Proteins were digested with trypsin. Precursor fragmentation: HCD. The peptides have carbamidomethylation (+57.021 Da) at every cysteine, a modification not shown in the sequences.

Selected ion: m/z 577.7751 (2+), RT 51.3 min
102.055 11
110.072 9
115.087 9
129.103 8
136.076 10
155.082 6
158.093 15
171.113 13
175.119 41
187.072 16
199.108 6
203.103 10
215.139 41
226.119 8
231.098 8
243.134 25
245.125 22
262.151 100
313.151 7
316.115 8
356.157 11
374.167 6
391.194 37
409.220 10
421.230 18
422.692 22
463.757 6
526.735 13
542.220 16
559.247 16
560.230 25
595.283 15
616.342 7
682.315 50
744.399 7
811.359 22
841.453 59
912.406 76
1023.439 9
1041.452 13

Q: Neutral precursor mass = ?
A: Take the m/z, subtract 1.00728, multiply what remains by 2, and you get 1153.536 Da.

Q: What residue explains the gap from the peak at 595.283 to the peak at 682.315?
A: A difference of 87.032 is observed; it matches serine (S), residue mass 87.032.

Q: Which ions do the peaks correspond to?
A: 175.119 y1, 262.151 y2, 409.220 y3, 595.283 y5, 682.315 y6, 811.359 y7, 912.406 y8, 1041.452 y9, 243.134 b2, 158.093 y1-NH3, 245.125 y2-NH3, 1023.439 y9-H2O, 215.139 a2, 187.072 GE internal, 203.103 Q[Deamidated]T-CO internal, 231.098 Q[Deamidated]T internal, 102.055 E immonium

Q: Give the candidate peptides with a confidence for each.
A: LQ[Deamidated]TESGEFSR
Estimated confidence: high, 90%

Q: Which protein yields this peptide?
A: Myosin-2 (MYH2, Q9UKX2), residues 1286 to 1295.